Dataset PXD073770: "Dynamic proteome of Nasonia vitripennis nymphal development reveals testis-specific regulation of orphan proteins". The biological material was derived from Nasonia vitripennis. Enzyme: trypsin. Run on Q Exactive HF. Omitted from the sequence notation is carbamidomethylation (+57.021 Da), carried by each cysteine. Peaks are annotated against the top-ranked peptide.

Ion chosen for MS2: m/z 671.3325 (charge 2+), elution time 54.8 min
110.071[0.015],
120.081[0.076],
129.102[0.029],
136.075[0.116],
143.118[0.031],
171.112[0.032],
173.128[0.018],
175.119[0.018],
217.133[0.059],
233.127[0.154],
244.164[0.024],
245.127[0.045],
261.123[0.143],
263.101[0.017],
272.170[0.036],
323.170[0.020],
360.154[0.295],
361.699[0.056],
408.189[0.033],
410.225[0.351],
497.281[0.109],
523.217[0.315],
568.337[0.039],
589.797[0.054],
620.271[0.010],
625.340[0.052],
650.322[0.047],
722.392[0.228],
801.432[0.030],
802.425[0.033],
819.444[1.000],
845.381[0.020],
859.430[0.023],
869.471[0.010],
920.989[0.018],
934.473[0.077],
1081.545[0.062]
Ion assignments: {"y1": 175.119, "y2": 272.170, "y5": 497.281, "y7": 625.340, "y8": 722.392, "y8^2+": 361.699, "y9": 819.444, "y9^2+": 410.225, "y10": 934.473, "y11": 1081.545, "y12^2+": 589.797, "b2": 261.123, "b3": 408.189, "b4": 523.217, "b5": 620.271, "b8": 845.381, "y9-NH3": 802.425, "a2": 233.127, "int. PF-CO": 217.133, "int. PF": 245.127, "int. FD": 263.101, "int. PPGA": 323.170, "int. PFD": 360.154, "F immonium": 120.081, "Y immonium": 136.075}
Proposed peptide: YPFDPPGAPGAPR
Posterior probability: 99%
Share of listed intensity explained: 91%
Bond coverage: 9 of 12
Observed mass: 1340.650 Da